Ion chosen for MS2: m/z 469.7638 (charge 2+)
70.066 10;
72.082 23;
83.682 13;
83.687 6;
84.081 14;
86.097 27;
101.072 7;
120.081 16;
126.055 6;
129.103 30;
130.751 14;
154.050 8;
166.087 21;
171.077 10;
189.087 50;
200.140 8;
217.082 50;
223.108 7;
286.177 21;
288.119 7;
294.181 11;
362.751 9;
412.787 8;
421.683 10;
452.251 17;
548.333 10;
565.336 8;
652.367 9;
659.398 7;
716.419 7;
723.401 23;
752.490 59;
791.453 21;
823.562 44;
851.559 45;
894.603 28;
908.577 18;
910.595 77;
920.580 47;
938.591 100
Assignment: GRFLGKGGF
Certainty: 80%
Next best: FLKRNGGF (5%); something else (15%)
Peaks accounted for for the first candidate:
84.081  imm(K-NH3)
86.097  imm(L/I)
120.081  imm(F)
166.087  y1
223.108  y2
659.398  b6
716.419  b7

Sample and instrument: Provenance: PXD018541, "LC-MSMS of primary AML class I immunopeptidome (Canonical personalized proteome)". The sample was prepared from Homo sapiens. Protease digestion: not performed. Instrument for these spectra: Q Exactive HF.